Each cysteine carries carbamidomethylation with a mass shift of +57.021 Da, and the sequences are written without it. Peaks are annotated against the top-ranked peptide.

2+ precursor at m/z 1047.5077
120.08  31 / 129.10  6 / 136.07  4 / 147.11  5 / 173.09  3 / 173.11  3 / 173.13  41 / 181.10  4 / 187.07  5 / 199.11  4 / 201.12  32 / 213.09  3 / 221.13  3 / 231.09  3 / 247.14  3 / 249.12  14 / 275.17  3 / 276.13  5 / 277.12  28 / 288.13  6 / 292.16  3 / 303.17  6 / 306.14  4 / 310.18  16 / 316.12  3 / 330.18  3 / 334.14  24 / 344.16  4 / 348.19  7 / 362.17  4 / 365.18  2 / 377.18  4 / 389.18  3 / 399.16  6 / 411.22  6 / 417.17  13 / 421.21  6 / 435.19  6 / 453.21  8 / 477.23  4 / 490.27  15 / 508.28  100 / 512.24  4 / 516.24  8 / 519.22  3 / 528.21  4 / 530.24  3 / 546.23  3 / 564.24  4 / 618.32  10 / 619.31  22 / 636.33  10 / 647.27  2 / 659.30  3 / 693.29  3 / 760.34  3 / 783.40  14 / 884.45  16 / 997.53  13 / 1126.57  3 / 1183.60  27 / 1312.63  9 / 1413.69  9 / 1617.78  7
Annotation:
147.11  y1+ +K
310.18  y2+ +Y
411.22  y3+ +T
508.28  y4+ +P
636.33  y5+ +Q
783.40  y6+ +F
884.45  y7+ +T
997.53  y8+ +L
1126.57  y9+ +E
1183.60  y10+ +G
1312.63  y11+ +E
1413.69  y12+ +T
1617.78  y14+ +GF
201.12  b2+ +TV
348.19  b3+ +F
477.23  b4+ +E
129.10  y1-H2O+
292.16  y2-H2O+
490.27  y4-H2O+
618.32  y5-H2O+
619.31  y5-NH3+
330.18  b3-H2O+
516.24  b5-H2O+
173.13  a2+
181.10  internal PT-H2O
187.07  internal EG
199.11  internal PT
221.13  internal FT-CO
247.14  internal VF
249.12  internal FT
276.13  internal FQ
277.12  internal FE
306.14  internal GFT
334.14  internal FEG
344.16  internal PTY-H2O
362.17  internal PTY
377.18  internal TFQ
435.19  internal EGFT
120.08  F immonium
136.07  Y immonium
Sequence: TVFEGFTEGELTFQPTYK
Chance of being right: 99%
Error: +0.7 ppm
Observed mass: 2093.001 Da

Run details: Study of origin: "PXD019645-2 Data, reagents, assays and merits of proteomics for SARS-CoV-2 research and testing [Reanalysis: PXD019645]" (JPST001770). The digestion used trypsin. Data acquired on Orbitrap Fusion Lumos.